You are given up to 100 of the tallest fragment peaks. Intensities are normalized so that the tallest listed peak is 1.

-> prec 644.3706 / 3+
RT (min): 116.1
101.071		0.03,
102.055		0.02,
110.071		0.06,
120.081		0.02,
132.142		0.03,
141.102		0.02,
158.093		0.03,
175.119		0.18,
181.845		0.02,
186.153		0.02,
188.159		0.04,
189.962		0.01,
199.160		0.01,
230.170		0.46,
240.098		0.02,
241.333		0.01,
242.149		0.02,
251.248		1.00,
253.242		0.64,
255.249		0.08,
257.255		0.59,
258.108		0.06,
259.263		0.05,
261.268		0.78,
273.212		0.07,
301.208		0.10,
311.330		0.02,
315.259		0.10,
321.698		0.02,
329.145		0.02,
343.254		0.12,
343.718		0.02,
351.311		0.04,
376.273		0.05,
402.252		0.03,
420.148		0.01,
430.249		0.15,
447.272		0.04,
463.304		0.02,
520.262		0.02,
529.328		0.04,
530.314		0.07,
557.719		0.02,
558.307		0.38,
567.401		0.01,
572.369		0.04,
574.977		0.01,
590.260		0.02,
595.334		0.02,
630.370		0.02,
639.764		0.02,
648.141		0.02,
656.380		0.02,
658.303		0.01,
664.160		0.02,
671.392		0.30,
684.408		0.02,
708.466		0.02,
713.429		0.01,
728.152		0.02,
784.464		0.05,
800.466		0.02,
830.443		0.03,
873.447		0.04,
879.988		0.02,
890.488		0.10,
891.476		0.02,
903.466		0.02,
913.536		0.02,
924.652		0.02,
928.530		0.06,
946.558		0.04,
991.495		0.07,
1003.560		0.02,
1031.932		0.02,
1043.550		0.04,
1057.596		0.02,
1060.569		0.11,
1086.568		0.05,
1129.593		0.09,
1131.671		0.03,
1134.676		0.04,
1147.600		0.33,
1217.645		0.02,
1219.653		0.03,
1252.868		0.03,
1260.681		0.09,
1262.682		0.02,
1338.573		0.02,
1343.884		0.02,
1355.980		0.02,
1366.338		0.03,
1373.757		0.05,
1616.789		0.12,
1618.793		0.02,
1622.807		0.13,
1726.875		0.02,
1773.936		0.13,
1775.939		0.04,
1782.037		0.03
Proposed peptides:
1. (tmt)-AEQLISGLGGEK(tmt)DR [strong, 90%]
Mods: a TMT 6/10/11-plex tag on the N-terminus and a TMT 6/10/11-plex tag on K12 | Matched intensity: 24% | Bond coverage: 7 of 13 | Precursor neutral mass: 1930.090 Da | Order not shown by the fragments: I5-G7, G9-D13
Assignments: [(101.071, "imm(Q)"), (102.055, "imm(E)"), (158.093, "y1-NH3"), (175.119, "y1"), (230.170, "tag ion"), (273.212, "a1"), (301.208, "b1"), (402.252, "a2"), (430.249, "b2"), (530.314, "a3"), (558.307, "b3"), (671.392, "b4"), (890.488, "y6"), (928.530, "b7")]

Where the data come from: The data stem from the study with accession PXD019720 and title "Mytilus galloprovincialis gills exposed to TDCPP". The origin of the sample is Mytilus galloprovincialis. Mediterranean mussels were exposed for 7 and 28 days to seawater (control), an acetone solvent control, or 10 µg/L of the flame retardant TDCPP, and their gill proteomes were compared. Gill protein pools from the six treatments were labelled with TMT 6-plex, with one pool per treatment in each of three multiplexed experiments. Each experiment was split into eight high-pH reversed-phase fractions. Sample details: run type: fraction series; material: gills; mixed conditions: control, solvent control (acetone) and TDCPP 10 µg/L at 7 and 28 days; extract: high pH reversed-phase peptide fraction; fraction: fraction 5. Protein digestion was performed with trypsin. Acquired on LTQ Orbitrap Elite.